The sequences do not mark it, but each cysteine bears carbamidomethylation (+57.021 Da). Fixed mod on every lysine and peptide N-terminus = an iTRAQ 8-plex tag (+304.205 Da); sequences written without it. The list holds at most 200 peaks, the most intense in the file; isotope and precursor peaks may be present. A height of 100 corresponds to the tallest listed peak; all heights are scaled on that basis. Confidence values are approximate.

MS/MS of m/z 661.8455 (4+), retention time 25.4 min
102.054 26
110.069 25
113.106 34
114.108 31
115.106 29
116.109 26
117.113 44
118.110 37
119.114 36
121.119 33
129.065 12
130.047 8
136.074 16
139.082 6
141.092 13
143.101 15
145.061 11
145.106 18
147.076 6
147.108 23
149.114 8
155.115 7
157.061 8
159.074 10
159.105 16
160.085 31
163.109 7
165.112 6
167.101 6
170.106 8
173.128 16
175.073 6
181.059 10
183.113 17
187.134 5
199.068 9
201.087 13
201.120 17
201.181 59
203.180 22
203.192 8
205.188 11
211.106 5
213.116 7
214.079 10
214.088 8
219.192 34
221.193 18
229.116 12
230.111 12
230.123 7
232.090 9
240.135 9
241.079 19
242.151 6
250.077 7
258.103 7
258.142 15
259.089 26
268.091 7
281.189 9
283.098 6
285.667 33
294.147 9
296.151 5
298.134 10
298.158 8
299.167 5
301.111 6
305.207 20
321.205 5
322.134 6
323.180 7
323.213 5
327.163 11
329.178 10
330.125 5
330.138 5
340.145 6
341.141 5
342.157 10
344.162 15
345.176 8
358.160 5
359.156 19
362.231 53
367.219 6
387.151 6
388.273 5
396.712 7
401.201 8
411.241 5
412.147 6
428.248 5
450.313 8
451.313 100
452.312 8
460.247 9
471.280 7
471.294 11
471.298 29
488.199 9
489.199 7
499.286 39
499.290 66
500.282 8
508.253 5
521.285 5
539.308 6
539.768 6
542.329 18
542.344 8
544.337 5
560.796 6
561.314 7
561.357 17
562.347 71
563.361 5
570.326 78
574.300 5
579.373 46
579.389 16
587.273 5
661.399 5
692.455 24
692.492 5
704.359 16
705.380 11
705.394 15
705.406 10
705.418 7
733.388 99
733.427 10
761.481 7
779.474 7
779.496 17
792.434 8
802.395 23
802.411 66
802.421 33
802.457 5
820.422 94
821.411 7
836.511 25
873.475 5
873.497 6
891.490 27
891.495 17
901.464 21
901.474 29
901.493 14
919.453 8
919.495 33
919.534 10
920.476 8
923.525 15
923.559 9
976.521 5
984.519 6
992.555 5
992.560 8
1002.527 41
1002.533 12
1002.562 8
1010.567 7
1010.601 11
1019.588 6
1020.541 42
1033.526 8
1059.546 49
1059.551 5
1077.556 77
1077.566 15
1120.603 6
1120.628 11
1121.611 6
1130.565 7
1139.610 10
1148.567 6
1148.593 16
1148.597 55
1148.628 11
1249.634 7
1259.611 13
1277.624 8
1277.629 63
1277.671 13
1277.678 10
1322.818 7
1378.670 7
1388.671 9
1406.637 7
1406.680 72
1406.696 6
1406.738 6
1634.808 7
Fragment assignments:
451.313 y1
579.373 y2
692.455 y3
779.496 y4
836.511 y5
923.525 y6
1010.567 y7
1139.610 y8
362.231 b1
499.290 b2
570.326 b3
285.667 b3++
733.388 b4
820.422 b5
919.495 b6
460.247 b6++
1020.541 b7
1077.566 b8
1148.597 b9
1277.629 b10
1406.680 b11
1634.808 b13
562.347 y2-NH3
761.481 y4-H2O
992.560 y7-H2O
561.314 y8-H2O++
802.411 b5-H2O
901.474 b6-H2O
1002.533 b7-H2O
1059.546 b8-H2O
1130.565 b9-H2O
1259.611 b10-H2O
1388.671 b11-H2O
471.298 a2
542.329 a3
705.394 a4
891.495 a6
1120.603 a9
1249.634 a10
129.065 GA internal
145.061 SG internal
159.074 TG internal
173.128 VT-CO internal
183.113 VT-H2O internal
201.087 AE internal
201.120 VT internal
211.106 EV-H2O internal
214.079 SSG-H2O internal
229.116 EV internal
230.111 TGA internal
232.090 SSG internal
240.135 VTG-H2O internal
241.079 EE-H2O internal
242.151 LQ internal
258.142 VTG internal
259.089 EE internal
329.178 SLQ internal
330.125 AEE internal
345.176 SVTG internal
358.160 EEV internal
359.156 TGAE internal
387.151 GAEE internal
102.054 imm E
110.069 imm H
136.074 imm Y
113.106 tag reporter
114.108 tag reporter
115.106 tag reporter
116.109 tag reporter
117.113 tag reporter
118.110 tag reporter
119.114 tag reporter
121.119 tag reporter
452.312 y1 13C
1121.611 a9 13C
Top candidate: GHAYSVTGAEEVESSGSLQK (firm, 99%)
Molecular formula: C99[13C]14H182N30[15N]2O40; Theoretical neutral mass: 2643.3601 Da; Error: -2.7 ppm; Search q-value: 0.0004; Precursor neutral mass: 2643.353 Da; Order not fixed by the main ion series: none

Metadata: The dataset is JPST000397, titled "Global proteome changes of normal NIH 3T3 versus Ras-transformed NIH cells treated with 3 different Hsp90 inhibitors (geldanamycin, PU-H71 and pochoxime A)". The sample is from Mus musculus. Sample details: material: cultured fibroblast cells; time: 24 h treatment; medium: DMEM with 10% fetal bovine serum; mixed in run: normal NIH-3T3 and Ras-transformed NIH-3T3 cells treated with vehicle (DMSO), geldanamycin, PU-H71 or pochoxime A. Proteolysis: trypsin. The peptides were measured on TripleTOF 5600.